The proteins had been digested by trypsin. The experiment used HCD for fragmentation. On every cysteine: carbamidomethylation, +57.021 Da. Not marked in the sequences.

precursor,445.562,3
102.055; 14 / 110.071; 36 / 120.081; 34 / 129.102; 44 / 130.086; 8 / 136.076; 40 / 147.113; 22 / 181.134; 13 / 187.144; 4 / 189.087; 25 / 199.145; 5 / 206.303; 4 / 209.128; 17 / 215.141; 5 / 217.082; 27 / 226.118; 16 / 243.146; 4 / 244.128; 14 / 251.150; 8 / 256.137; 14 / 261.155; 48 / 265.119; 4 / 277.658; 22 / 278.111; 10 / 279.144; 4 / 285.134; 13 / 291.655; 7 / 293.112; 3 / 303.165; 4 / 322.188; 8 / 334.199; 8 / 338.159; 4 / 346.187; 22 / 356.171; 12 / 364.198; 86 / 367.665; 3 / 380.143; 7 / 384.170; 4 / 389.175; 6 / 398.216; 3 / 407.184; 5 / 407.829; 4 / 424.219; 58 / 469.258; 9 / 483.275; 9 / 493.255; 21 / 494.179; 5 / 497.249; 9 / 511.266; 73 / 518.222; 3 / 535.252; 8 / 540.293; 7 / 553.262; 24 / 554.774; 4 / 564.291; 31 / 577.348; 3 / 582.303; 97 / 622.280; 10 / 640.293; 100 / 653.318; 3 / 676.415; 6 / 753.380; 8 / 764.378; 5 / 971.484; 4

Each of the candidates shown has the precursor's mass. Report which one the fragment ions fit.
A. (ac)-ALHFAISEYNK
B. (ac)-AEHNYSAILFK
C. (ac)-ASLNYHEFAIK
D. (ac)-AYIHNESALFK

(ac)-ALHFAISEYNK, choice A.

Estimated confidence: 99%
Fragment ions:
147.113: y1+
261.155: y2+
424.219: y3+
553.262: y4+
640.293: y5+
753.380: y6+
971.484: y8+
554.774: y9++
364.198: b3+
511.266: b4+
256.137: b4++
582.303: b5+
291.655: b5++
129.102: y1-H2O+
130.086: y1-NH3+
243.146: y2-H2O+
244.128: y2-NH3+
535.252: y4-H2O+
622.280: y5-H2O+
209.128: b2-H2O+
346.187: b3-H2O+
493.255: b4-H2O+
564.291: b5-H2O+
199.145: a2+
189.087: internal SE-CO
217.082: internal SE
251.150: internal LH
265.119: internal EY-CO
278.111: internal YN
285.134: internal HF
293.112: internal EY
356.171: internal HFA
380.143: internal SEY
398.216: internal LHF
469.258: internal LHFA
102.055: imm E
110.071: imm H
120.081: imm F
136.076: imm Y